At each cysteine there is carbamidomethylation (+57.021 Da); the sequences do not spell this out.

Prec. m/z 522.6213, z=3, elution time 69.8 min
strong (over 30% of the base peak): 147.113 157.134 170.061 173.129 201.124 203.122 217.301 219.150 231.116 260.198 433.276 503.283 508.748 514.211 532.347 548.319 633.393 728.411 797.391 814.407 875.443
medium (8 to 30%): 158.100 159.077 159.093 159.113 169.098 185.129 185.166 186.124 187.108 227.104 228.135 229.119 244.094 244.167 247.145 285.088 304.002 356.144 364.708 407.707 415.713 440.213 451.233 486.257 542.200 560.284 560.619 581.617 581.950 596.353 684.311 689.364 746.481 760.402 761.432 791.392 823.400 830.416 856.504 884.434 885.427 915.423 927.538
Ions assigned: y1 +K at 147.113 | y5 at 596.353 | y7 +FI at 856.504 | y8 +A at 927.538 | y10^2 +PA at 548.319 | b2 +VQ at 228.135
Ranked matches:
1) VQENPAAFIHAIQK: probable
Mods: none
Chemical formula: C71H112N20O20
Calculated mass: 1564.8362 Da
Error: +3.8 ppm
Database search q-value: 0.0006
From protein: Piwi like RNA-mediated silencing 4 (PIWIL4, A0AAA9SK90)
Protein positions: 567-580
Protein's organism: Bos taurus
Residues the ladder does not order: V1-Q2, E3-N4, P5-A6, F8-I9, H10-Q13

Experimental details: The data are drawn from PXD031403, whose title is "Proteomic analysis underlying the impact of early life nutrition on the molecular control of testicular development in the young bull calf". Species of origin: Bos taurus. Proteolysis was carried out with trypsin. The measurements used Q Exactive as the mass spectrometer and HCD for fragmentation.